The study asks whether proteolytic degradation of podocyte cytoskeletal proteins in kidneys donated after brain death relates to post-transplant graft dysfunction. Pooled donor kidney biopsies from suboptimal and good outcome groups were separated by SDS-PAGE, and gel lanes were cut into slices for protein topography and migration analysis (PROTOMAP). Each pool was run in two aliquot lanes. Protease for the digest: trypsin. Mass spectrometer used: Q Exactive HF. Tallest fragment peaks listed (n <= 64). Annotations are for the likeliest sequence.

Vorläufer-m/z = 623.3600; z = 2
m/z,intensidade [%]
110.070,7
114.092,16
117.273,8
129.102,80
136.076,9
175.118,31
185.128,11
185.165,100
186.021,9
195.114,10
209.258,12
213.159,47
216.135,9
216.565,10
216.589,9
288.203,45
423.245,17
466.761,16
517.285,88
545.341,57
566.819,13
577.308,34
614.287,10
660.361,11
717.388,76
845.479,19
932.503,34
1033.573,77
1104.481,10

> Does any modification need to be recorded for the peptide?
No, nothing to report.

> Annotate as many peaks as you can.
[(175.12, "y1 +R"), (288.20, "y2 +L"), (545.34, "y4 +KE"), (660.36, "y5 +D"), (717.39, "y6 +G"), (845.48, "y7 +K"), (423.25, "y7^2"), (466.76, "y8^2 +S"), (1033.57, "y9 +T"), (517.29, "y9^2"), (566.82, "y10^2 +V"), (213.16, "b2 +LV"), (185.17, "a2"), (216.14, "int. SK")]

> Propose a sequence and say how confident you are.
LVTSKGDKELR (99%)